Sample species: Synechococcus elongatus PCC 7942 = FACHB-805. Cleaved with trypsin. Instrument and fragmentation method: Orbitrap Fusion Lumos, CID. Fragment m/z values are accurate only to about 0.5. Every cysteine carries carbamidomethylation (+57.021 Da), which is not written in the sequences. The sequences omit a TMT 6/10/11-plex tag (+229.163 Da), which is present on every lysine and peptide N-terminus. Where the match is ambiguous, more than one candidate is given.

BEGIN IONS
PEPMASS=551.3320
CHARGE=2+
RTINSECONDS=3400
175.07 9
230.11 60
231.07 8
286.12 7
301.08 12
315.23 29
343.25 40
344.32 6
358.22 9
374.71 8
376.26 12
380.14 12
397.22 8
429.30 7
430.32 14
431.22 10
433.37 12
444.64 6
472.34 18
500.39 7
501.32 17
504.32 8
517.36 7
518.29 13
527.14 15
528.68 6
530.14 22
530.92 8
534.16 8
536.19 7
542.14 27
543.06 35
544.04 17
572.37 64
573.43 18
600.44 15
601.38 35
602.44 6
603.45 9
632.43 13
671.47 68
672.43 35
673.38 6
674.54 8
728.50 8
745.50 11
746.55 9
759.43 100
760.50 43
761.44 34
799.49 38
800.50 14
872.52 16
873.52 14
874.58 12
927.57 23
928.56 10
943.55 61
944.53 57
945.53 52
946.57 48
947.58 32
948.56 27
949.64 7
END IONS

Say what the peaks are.
m/z 175.07: y_1
m/z 286.12: y_2-NH3
m/z 315.23: a_1
m/z 343.25: b_1
m/z 380.14: y_7++
m/z 430.32: b_2
m/z 431.22: y_3
m/z 501.32: b_3
m/z 572.37: b_4
m/z 573.43: b_4 isotope
m/z 601.38: y_5
m/z 602.44: y_5 isotope
m/z 671.47: b_5
m/z 672.43: y_6
m/z 673.38: y_6 isotope
m/z 759.43: y_7
m/z 760.50: y_7 isotope
m/z 799.49: b_6
m/z 800.50: b_6 isotope
m/z 927.57: b_7
m/z 928.56: b_7 isotope

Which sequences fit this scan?
1. ISAAVQQR, very high

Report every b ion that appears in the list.
b1, b2, b3, b4, b5, b6 and b7.

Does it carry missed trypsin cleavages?
No.

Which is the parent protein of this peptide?
NAD(P)H-quinone oxidoreductase subunit 1 (ndhA, Q31NJ6), residues 55 to 62.

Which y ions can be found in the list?
y1, y3, y5, y6 and y7.